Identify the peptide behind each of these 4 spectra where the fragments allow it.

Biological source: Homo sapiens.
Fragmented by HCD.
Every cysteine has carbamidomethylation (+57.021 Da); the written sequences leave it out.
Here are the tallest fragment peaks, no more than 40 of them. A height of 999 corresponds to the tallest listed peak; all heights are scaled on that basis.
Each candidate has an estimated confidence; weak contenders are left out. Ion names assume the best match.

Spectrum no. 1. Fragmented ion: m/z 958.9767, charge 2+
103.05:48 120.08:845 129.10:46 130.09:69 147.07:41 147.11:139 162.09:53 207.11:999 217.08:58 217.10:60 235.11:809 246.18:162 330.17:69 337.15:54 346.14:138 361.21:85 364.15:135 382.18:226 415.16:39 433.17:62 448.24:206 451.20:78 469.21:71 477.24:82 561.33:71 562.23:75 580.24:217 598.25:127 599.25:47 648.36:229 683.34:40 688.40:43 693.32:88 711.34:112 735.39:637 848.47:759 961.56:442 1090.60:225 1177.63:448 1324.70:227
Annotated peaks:
* 147.11 = y1 +K
* 246.18 = y2 +V
* 361.21 = y3 +D
* 448.24 = y4 +S
* 561.33 = y5 +I
* 648.36 = y6 +S
* 735.39 = y7 +S
* 848.47 = y8 +I
* 961.56 = y9 +I
* 1090.60 = y10 +E
* 1177.63 = y11 +S
* 1324.70 = y12 +F
* 129.10 = y1-H2O
* 130.09 = y1-NH3
* 207.11 = internal SF-CO
* 235.11 = internal SF
* 330.17 = internal SEI
* 346.14 = internal FSE-H2O
* 364.15 = internal FSE
* 382.18 = internal SFF
* 469.21 = internal SFFS
* 477.24 = internal FSEI
* 120.08 = immonium F
Rank 1: SN[+0.9840]RSFFSEIISSISDVK
Estimated probability: 60%
Runners-up: SNR[+0.9840]SFFSEIISSISDVK 20%; SNRSFFSEIISSISDVK isolated at M+1 10%

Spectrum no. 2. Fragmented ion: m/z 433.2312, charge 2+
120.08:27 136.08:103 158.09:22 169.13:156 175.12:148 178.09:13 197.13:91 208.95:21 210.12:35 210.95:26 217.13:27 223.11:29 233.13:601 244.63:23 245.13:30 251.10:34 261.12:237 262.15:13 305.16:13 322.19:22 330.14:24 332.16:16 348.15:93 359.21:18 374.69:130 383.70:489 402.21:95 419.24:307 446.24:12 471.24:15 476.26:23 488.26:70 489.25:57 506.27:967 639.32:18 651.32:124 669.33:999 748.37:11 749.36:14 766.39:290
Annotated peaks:
* 175.12 = y1 +R
* 322.19 = y2 +F
* 419.24 = y3 +P
* 506.27 = y4 +S
* 669.33 = y5 +Y
* 766.39 = y6 +P
* 383.70 = y6(2+)
* 197.13 = b2 +VP
* 158.09 = y1-NH3
* 305.16 = y2-NH3
* 402.21 = y3-NH3
* 488.26 = y4-H2O
* 489.25 = y4-NH3
* 244.63 = y4-H2O(2+)
* 245.13 = y4-NH3(2+)
* 651.32 = y5-H2O
* 748.37 = y6-H2O
* 749.36 = y6-NH3
* 374.69 = y6-H2O(2+)
* 169.13 = a2
* 223.11 = internal YS-CO
* 233.13 = internal PY-CO
* 251.10 = internal YS
* 261.12 = internal PY
* 330.14 = internal PYS-H2O
* 348.15 = internal PYS
* 120.08 = immonium F
* 136.08 = immonium Y
Rank 1: VPYSPFR
Estimated probability: 99%
Matched intensity: 96%
From protein: Protein LSM14 homolog B (LSM14B, Q9BX40)
Residues: 112-118

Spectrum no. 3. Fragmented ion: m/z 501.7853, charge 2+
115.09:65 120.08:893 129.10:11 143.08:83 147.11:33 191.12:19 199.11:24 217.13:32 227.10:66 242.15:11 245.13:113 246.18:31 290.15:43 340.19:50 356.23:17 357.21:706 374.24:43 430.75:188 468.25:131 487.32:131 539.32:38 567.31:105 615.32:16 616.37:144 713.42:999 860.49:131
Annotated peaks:
* 147.11 = y1 +K
* 246.18 = y2 +V
* 374.24 = y3 +Q
* 487.32 = y4 +L
* 616.37 = y5 +E
* 713.42 = y6 +P
* 357.21 = y6(2+)
* 860.49 = y7 +F
* 430.75 = y7(2+)
* 143.08 = b2 +AA
* 290.15 = b3 +F
* 129.10 = y1-H2O
* 356.23 = y3-H2O
* 115.09 = a2
* 199.11 = internal PE-CO
* 217.13 = internal FP-CO
* 227.10 = internal PE
* 242.15 = internal LQ
* 245.13 = internal FP
* 340.19 = internal PEL
* 468.25 = internal PELQ
* 567.31 = internal PELQV
* 120.08 = immonium F
Rank 1: AAFPELQVK
Estimated probability: 99%
Matched intensity: 98%
From protein: FGGY carbohydrate kinase domain-containing protein (FGGY, Q96C11)
Residues: 346-354

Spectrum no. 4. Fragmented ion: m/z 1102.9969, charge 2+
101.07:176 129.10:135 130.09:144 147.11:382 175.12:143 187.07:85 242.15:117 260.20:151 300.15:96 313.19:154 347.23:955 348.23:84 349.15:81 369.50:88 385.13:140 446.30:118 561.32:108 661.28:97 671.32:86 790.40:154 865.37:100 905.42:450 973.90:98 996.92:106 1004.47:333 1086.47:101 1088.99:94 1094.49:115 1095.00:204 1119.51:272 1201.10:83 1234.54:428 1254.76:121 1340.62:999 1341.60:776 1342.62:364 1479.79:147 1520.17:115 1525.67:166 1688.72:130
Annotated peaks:
* 147.11 = y1 +K
* 260.20 = y2 +L
* 347.23 = y3 +S
* 446.30 = y4 +V
* 561.32 = y5 +D
* 790.40 = y7 +ND
* 905.42 = y8 +D
* 1004.47 = y9 +V
* 1119.51 = y10 +D
* 1234.54 = y11 +D
* 1086.47 = b9
* 129.10 = y1-H2O
* 130.09 = y1-NH3
* 1094.49 = precursor-NH3(2+)
* 242.15 = internal LQ
* 313.19 = internal ALQ
* 101.07 = immonium Q
* 1095.00 = precursor-NH3(2+) 13C
Rank 1: [+43.0058]-QLALQN[+0.9840]VCDDVDNDDVSLK
Estimated probability: 40%
Runners-up: [+43.0058]-Q[+0.9840]LALQNVCDDVDNDDVSLK 25%; [+43.0058]-QLALQ[+0.9840]NVCDDVDNDDVSLK 20%
From protein: Alpha-ketoglutarate-dependent dioxygenase FTO (FTO, Q9C0B1)
Residues: 339-357